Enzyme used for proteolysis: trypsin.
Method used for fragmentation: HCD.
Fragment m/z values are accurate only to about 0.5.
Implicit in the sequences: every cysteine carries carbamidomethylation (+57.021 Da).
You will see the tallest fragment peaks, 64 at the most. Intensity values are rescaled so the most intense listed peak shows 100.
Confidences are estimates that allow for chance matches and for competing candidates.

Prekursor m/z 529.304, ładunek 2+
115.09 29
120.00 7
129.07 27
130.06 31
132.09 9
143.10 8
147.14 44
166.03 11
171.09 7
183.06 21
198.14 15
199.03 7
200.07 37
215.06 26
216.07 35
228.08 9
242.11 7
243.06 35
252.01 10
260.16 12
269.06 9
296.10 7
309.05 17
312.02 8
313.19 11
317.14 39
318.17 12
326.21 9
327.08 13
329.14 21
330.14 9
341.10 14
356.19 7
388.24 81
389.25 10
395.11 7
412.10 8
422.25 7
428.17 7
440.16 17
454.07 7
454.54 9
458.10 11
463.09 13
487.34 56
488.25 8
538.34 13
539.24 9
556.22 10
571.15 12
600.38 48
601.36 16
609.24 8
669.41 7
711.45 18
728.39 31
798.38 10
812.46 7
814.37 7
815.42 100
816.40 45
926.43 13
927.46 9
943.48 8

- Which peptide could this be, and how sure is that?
  [Carbamyl]-AQSQLVAGIK - probable

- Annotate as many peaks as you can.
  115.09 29 b1
120.00 7 unknown
129.07 27 y1-H2O
130.06 31 y1-NH3
132.09 9 unknown
143.10 8 unknown
147.14 44 y1
166.03 11 unknown
171.09 7 unknown
183.06 21 unknown
198.14 15 unknown
199.03 7 unknown
200.07 37 unknown
215.06 26 a2
216.07 35 unknown
228.08 9 unknown
242.11 7 y2-H2O
243.06 35 b2
252.01 10 unknown
260.16 12 y2
269.06 9 unknown
296.10 7 unknown
309.05 17 unknown
312.02 8 b3-H2O
313.19 11 unknown
317.14 39 y3
318.17 12 unknown
326.21 9 unknown
327.08 13 unknown
329.14 21 unknown
330.14 9 b3
341.10 14 unknown
356.19 7 unknown
388.24 81 y4
389.25 10 y4 13C
395.11 7 unknown
412.10 8 unknown
422.25 7 unknown
428.17 7 unknown
440.16 17 b4-H2O
454.07 7 unknown
454.54 9 unknown
458.10 11 b4
463.09 13 unknown
487.34 56 y5
488.25 8 y5 13C
538.34 13 unknown
539.24 9 unknown
556.22 10 unknown
571.15 12 b5
600.38 48 y6
601.36 16 y6 13C
609.24 8 unknown
669.41 7 unknown
711.45 18 y7-NH3
728.39 31 y7
798.38 10 b8
812.46 7 unknown
814.37 7 unknown
815.42 100 y8
816.40 45 y8 13C
926.43 13 unknown
927.46 9 unknown
943.48 8 y9

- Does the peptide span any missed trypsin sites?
  No missed sites.

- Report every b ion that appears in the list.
  b1, b2, b3, b4, b5 and b8.

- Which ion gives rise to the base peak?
  m/z 815.42 corresponds to y8, i.e. the last 8 residues (SQLVAGIK), charge 1+.